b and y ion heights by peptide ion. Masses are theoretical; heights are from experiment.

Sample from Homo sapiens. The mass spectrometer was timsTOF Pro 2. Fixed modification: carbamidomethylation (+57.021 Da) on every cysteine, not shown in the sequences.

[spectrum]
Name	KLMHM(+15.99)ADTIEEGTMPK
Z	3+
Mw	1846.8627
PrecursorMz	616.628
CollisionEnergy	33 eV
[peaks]
* 244.166; 38 y(2)
* 329.164; 48 b(5) 2+
* 364.683; 81 b(6) 2+
* 375.206; 37 y(3)
* 422.196; 38 b(7) 2+
* 472.720; 56 b(8) 2+
* 510.286; 34 b(4)
* 529.262; 43 b(9) 2+
* 533.275; 44 y(5)
* 593.783; 53 b(10) 2+
* 657.321; 31 b(5)
* 658.305; 52 b(11) 2+
* 662.318; 31 y(6)
* 686.815; 53 b(12) 2+
* 728.358; 18 b(6)
* 737.339; 36 b(13) 2+
* 791.360; 100 y(7)
* 803.849; 47 y(14) 2+
* 843.385; 19 b(7)
* 904.444; 52 y(8)
* 944.433; 17 b(8)
* 1005.492; 6 y(9)
* 1057.517; 18 b(9)
* 1120.519; 20 y(10)
* 1191.556; 6 y(11)

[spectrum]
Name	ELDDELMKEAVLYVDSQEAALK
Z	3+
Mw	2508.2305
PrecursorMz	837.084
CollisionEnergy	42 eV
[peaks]
* 480.753; 73 y(9) 2+
* 531.314; 80 y(5)
* 693.845; 100 b(12) 2+
* 746.404; 67 y(7)
* 861.431; 46 y(8)
* 974.450; 65 b(8)
* 1103.493; 40 b(9)
* 1123.563; 51 y(10)
* 1236.647; 55 y(11)
* 1273.598; 60 b(11)

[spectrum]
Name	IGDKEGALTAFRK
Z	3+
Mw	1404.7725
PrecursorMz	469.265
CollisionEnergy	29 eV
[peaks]
* 303.214; 96 y(2)
* 311.687; 76 y(5) 2+
* 450.282; 53 y(3)
* 521.319; 86 y(4)
* 600.299; 93 b(6)
* 622.367; 86 y(5)
* 646.852; 96 y(12) 2+
* 671.336; 86 b(7)
* 735.451; 70 y(6)
* 784.420; 57 b(8)
* 806.488; 100 y(7)
* 863.510; 84 y(8)
* 992.552; 50 y(9)

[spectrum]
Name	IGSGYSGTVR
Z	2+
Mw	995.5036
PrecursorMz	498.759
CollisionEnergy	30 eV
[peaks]
* 258.145; 100 b(3)
* 315.166; 90 b(4)
* 432.257; 30 y(4)
* 519.289; 97 y(5)
* 682.352; 43 y(6)
* 739.373; 57 y(7)
* 822.399; 8 b(9)
* 826.405; 75 y(8)
* 883.427; 75 y(9)

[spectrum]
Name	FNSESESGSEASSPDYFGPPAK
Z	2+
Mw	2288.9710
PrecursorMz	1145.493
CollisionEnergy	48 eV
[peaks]
* 412.255; 70 y(4)
* 469.277; 64 y(5)
* 616.345; 100 y(6)
* 779.409; 33 y(7)
* 838.321; 95 b(8)
* 894.436; 11 y(8)
* 991.488; 47 y(9)
* 1078.520; 57 y(10)
* 1125.433; 39 b(11)
* 1212.465; 75 b(12)
* 1236.589; 47 y(12)
* 1452.664; 28 y(14)

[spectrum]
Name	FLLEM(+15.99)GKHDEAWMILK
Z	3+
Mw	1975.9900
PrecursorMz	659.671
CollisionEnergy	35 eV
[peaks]
* 260.197; 73 y(2)
* 261.160; 59 b(2)
* 373.281; 49 y(3)
* 504.321; 59 y(4)
* 571.787; 60 y(9) 2+
* 664.345; 44 y(11) 2+
* 690.401; 49 y(5)
* 737.345; 64 b(12) 2+
* 802.384; 86 y(13) 2+
* 802.865; 50 b(13) 2+
* 858.926; 100 y(14) 2+
* 859.407; 56 b(14) 2+
* 1142.566; 6 y(9)

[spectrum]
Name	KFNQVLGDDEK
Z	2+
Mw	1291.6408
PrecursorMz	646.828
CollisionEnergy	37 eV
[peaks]
* 390.214; 68 b(3)
* 391.182; 74 y(3)
* 563.231; 100 y(5)
* 617.341; 33 b(5)
* 730.425; 73 b(6)
* 787.446; 99 b(7)
* 902.473; 63 b(8)
* 1017.485; 52 y(9)
* 1017.500; 66 b(9)

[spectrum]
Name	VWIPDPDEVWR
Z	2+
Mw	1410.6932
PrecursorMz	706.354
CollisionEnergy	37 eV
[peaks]
* 286.155; 100 b(2)
* 399.239; 34 b(3)
* 589.309; 53 y(4)
* 704.336; 32 y(5)
* 708.372; 5 b(6)
* 801.389; 33 y(6)
* 916.416; 28 y(7)
* 1013.469; 56 y(8)
* 1126.553; 28 y(9)

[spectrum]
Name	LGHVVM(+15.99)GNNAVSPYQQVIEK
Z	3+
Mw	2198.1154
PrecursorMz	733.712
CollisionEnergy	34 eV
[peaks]
* 308.172; 40 b(3)
* 389.239; 37 y(3)
* 407.240; 43 b(4)
* 469.729; 29 b(9) 2+
* 488.308; 30 y(4)
* 502.774; 42 y(8) 2+
* 505.248; 100 b(10) 2+
* 506.309; 40 b(5)
* 546.290; 93 y(9) 2+
* 554.782; 44 b(11) 2+
* 595.824; 39 y(10) 2+
* 598.298; 59 b(12) 2+
* 616.366; 33 y(5)
* 653.344; 23 b(6)
* 710.365; 25 b(7)
* 744.425; 45 y(6)
* 824.408; 39 b(8)
* 856.415; 36 b(16) 2+
* 896.949; 11 y(16) 2+
* 907.488; 43 y(7)
* 938.451; 30 b(9)
* 946.483; 23 y(17) 2+
* 1004.541; 73 y(8)
* 1009.488; 77 b(10)
* 1091.573; 63 y(9)
* 1108.557; 6 b(11)
* 1190.642; 67 y(10)
* 1195.589; 5 b(12)
* 1261.679; 23 y(11)

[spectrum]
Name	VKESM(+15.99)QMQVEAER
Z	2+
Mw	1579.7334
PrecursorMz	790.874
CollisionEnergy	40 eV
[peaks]
* 375.199; 62 y(3)
* 504.241; 70 y(4)
* 719.339; 20 b(6)
* 731.368; 76 y(6)
* 850.380; 78 b(7)
* 978.438; 100 b(8)
* 990.467; 42 y(8)
* 1137.503; 69 y(9)
* 1206.549; 61 b(10)
* 1224.535; 55 y(10)
* 1353.577; 59 y(11)

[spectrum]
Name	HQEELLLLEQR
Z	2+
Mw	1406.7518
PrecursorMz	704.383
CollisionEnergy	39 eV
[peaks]
* 266.125; 63 b(2)
* 303.178; 6 y(2)
* 395.167; 67 b(3)
* 432.220; 100 y(3)
* 524.210; 61 b(4)
* 545.304; 51 y(4)
* 637.294; 45 b(5)
* 658.388; 18 y(5)
* 750.378; 48 b(6)
* 771.472; 52 y(6)
* 863.462; 44 b(7)
* 884.556; 39 y(7)
* 976.546; 43 b(8)
* 1013.599; 57 y(8)
* 1105.589; 56 b(9)
* 1142.642; 31 y(9)
* 1233.647; 49 b(10)
* 1270.700; 33 y(10)